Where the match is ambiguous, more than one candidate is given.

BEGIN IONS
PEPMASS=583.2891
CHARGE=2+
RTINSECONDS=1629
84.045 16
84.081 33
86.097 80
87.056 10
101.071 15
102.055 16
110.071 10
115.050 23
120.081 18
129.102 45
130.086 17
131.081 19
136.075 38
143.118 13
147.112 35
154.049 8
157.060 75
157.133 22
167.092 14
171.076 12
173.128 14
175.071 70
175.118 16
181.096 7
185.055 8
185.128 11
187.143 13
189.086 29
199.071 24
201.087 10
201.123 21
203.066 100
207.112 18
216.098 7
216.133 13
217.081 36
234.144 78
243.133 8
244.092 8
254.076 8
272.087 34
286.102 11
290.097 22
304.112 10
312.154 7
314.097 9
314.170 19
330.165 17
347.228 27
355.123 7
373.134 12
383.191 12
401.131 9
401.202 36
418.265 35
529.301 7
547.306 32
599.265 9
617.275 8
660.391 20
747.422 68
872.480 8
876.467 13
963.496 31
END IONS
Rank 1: SDSESLEAISK, probability 90%
Modifications: none | Calculated monoisotopic mass: 1164.5510 Da | Error: +10.8 ppm | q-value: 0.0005 | Protein match: Uncharacterized protein (PHATRDRAFT_47103, B7G2G3) | Position in protein: 60-70 | Species: Phaeodactylum tricornutum | Stretches of unproven order: S1-D2
Interpreted peaks: [(84.045, "E-H2O immonium"), (84.081, "K-NH3 immonium"), (86.097, "L/I immonium"), (102.055, "E immonium"), (129.102, "y1-H2O"), (130.086, "y1-NH3"), (147.112, "y1"), (157.133, "internal AI-CO"), (173.128, "internal SL-CO"), (175.071, "a2"), (185.055, "b2-H2O"), (185.128, "internal AI"), (189.086, "internal SE-CO"), (199.071, "internal SE-H2O"), (201.087, "internal EA"), (201.123, "internal SL"), (203.066, "b2"), (216.133, "y2-H2O"), (217.081, "internal SE"), (234.144, "y2"), (243.133, "internal LE"), (272.087, "b3-H2O"), (286.102, "internal SES-H2O"), (290.097, "b3"), (304.112, "internal SES"), (312.154, "internal ESL-H2O"), (314.170, "internal LEA"), (330.165, "internal ESL"), (347.228, "y3"), (401.131, "b4-H2O"), (401.202, "internal SLEA"), (418.265, "y4"), (529.301, "y5-H2O"), (547.306, "y5"), (660.391, "y6"), (747.422, "y7"), (876.467, "y8"), (963.496, "y9")]

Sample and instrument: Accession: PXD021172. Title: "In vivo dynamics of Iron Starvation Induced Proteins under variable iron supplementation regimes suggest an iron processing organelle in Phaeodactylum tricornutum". Source species: Phaeodactylum tricornutum. Sample details: material: cells. Protease for the digest: trypsin. The peptides were measured on Q Exactive Plus.